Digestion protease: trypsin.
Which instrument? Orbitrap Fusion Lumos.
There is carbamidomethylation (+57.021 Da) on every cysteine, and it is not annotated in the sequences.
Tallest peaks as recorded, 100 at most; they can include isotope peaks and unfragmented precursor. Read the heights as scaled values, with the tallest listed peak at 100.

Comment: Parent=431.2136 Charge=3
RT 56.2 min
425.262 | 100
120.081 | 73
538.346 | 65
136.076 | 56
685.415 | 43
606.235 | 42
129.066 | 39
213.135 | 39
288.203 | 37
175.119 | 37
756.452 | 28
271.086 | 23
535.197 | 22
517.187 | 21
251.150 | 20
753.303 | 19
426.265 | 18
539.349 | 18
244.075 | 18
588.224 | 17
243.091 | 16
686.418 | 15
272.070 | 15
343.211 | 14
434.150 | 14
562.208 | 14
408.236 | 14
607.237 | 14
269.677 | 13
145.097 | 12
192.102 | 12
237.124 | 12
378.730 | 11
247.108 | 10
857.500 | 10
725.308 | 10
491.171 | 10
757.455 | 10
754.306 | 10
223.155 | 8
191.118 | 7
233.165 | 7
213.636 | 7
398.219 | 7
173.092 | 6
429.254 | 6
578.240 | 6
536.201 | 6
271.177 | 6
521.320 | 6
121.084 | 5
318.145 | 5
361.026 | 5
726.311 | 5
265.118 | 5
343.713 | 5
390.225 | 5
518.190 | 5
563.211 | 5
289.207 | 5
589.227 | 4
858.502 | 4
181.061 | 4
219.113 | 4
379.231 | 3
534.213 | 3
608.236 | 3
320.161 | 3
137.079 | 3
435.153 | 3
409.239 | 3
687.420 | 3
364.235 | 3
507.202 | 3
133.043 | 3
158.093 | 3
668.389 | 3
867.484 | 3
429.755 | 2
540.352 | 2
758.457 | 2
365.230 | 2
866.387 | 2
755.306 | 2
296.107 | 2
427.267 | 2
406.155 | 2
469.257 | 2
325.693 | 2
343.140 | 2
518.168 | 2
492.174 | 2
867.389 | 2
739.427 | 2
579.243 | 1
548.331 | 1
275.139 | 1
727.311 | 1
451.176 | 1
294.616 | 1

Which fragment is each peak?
[(175.119, "y1"), (288.203, "y2"), (425.262, "y3"), (213.135, "y3^2+"), (538.346, "y4"), (269.677, "y4^2+"), (685.415, "y5"), (343.211, "y5^2+"), (756.452, "y6"), (378.730, "y6^2+"), (857.500, "y7"), (429.254, "y7^2+"), (272.070, "b2"), (158.093, "y1-NH3"), (271.177, "y2-NH3"), (408.236, "y3-NH3"), (521.320, "y4-NH3"), (668.389, "y5-NH3"), (739.427, "y6-NH3"), (518.168, "b4-H2O"), (244.075, "a2"), (145.097, "internal TA-CO"), (173.092, "internal TA"), (191.118, "internal AF-CO"), (219.113, "internal AF"), (223.155, "internal LH-CO"), (237.124, "internal YT-CO"), (247.108, "internal YT-H2O"), (251.150, "internal LH"), (265.118, "internal YT"), (320.161, "internal TAF"), (364.235, "internal LHL"), (398.219, "internal FLH"), (469.257, "internal AFLH"), (120.081, "F immonium"), (133.043, "C(cam) immonium"), (136.076, "Y immonium"), (121.084, "F immonium isotope"), (137.079, "Y immonium isotope"), (213.636, "y3^2+ isotope"), (289.207, "y2 isotope"), (343.713, "y5^2+ isotope"), (379.231, "y6^2+ isotope"), (409.239, "y3-NH3 isotope"), (426.265, "y3 isotope"), (427.267, "y3 2nd isotope"), (429.755, "y7^2+ isotope"), (539.349, "y4 isotope"), (540.352, "y4 2nd isotope"), (686.418, "y5 isotope"), (687.420, "y5 2nd isotope"), (757.455, "y6 isotope"), (758.457, "y6 2nd isotope"), (858.502, "y7 isotope")]

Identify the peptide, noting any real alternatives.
{"[-17.0265]-QCYTAFLHLR": "near certain, 99%"}

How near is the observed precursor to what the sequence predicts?
The theoretical m/z is 431.2133, which gives an error of +0.8 ppm.

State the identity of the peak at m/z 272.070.
The ion b2 gives the peak at m/z 272.070; it corresponds to the first 2 residues (QC), charge 1+.

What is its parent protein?
Phosphatidylinositol 3-kinase catalytic subunit type 3 (PIK3C3, Q8NEB9), residues 801 to 810.

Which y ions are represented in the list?
y1, y2, y3, y4, y5, y6 and y7.